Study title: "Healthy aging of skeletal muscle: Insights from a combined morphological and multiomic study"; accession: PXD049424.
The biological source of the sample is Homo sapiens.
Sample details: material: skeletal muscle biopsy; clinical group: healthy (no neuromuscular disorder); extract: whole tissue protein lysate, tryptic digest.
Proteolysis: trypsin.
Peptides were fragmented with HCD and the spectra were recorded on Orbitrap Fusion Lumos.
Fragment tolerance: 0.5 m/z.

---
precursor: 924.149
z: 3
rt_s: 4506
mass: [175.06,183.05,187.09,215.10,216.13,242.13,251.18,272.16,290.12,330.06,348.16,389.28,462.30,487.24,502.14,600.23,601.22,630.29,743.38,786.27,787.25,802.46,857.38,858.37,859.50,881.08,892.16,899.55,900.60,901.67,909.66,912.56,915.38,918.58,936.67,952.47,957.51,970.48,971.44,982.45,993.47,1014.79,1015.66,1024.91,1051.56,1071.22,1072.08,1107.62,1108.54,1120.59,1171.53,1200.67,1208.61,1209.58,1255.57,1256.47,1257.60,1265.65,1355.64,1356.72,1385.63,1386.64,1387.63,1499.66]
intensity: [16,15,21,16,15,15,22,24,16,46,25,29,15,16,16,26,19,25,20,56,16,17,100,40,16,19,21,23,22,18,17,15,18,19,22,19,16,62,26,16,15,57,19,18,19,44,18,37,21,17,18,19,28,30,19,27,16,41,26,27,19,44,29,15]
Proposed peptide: KLGCEVLGVSVDSQFTHLAWINTPR
Estimated confidence: 99%
Mods: none
Elemental formula: C124H196N34O36S
Share of listed intensity explained: 51%
Cleavages seen: 17 of 24
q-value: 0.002
Protein match: Peroxiredoxin-2 (PRDX2, P32119)
Residues whose order the peaks leave open: K1-L2, G3-E5, G8-V9, S10-D12, S13-Q14
Assignments:
857.38  y7
970.48  y8
1014.79  y18++
786.27  y6 or y13++
1071.22  y19++
858.37  y7 iso1
1107.62  y9
1208.61  y10
1356.72  y11 iso1
971.44  y8 iso1
600.23  y5
1355.64  y11
630.29  b6
272.16  y2
899.55  b9
936.67  y16++
187.09  y3++
1108.54  y9 iso1
743.38  b7
1200.67  b12
952.47  y8-H2O
1120.59  y20++
487.24  y4
957.51  b18++
175.06  y1
993.47  b19++
242.13  b2